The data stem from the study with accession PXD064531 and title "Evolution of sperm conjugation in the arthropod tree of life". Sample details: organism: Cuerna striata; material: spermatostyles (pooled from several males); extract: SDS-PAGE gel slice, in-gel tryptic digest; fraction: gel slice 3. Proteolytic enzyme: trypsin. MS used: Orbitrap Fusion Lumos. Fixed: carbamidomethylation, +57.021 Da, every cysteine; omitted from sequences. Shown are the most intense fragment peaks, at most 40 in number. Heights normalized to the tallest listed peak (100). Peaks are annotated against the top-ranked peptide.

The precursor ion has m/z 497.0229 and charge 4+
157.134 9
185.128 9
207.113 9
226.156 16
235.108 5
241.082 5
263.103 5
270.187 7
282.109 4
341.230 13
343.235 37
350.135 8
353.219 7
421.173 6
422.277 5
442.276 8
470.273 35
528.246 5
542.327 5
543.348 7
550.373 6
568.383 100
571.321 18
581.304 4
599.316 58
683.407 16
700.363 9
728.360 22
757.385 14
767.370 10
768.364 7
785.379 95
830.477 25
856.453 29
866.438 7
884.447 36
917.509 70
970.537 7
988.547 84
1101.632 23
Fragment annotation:
- 568.383: y5
- 785.379: b7
- 988.547: y9
- 917.509: y8
- 599.316: b5
- 343.235: y3
- 884.447: b8
- 470.273: b4
- 856.453: a8
- 830.477: y7
- 1101.632: y10
- 728.360: b6
- 571.321: a5
- 226.156: int PK
- 683.407: y6
- 757.385: a7
- 341.230: b3
- 767.370: b7-H2O
- 157.134: int IA-CO
- 185.128: int IA
- 207.113: int SF-CO
- 700.363: a6
- 350.135: int SFD
- 442.276: a4
- 970.537: y9-H2O
- 866.438: b8-H2O
- 421.173: int ASFD
- 422.277: int PKPV
- 263.103: int FD
- 235.108: int SF
- 581.304: b5-H2O
Assignment: RIAEEEGVIASFDPKPVK
Estimated probability: 99%
Alternative assignments: -
Modified residues: none
Chemical formula: C89H145N23O28
Monoisotopic mass: 1984.0629 Da
Mass error: -0.2 ppm
Intensity explained: 94%
Backbone bonds with an ion: 12 of 17
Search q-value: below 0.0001
Observed mass: 1984.062 Da
Order not shown by the fragments: R1-A3, P14-K15, P16-K18